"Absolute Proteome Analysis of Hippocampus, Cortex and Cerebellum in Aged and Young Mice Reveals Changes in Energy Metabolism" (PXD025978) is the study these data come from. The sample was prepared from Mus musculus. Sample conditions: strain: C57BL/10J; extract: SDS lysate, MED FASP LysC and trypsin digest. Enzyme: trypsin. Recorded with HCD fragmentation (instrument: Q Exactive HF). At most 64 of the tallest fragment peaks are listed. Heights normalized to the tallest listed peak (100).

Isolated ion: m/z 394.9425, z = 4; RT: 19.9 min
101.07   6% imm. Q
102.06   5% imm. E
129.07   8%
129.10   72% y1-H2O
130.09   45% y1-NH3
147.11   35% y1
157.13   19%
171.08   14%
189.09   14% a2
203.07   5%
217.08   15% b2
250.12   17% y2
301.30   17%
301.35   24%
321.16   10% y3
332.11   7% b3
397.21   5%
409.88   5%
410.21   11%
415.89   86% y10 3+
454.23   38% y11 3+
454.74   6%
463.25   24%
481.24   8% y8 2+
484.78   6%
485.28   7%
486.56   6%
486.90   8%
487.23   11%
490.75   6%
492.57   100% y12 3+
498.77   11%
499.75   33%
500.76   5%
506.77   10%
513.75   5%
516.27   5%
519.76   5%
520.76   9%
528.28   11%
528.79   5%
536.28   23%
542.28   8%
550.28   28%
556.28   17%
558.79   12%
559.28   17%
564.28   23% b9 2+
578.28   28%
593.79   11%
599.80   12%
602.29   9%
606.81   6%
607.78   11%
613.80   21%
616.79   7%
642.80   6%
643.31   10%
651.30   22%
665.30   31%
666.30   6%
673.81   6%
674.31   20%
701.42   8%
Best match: TDDQRNRLQEACK
P(correct): 99%
Monoisotopic mass: 1575.7424 Da | Precursor mass error: -0.9 ppm | Intensity explained: 44% | Backbone bonds with an ion: 8 of 12 | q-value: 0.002 | Protein match: cAMP-dependent protein kinase type II-beta regulatory subunit (Prkar2b, P31324) | Residues: 136-148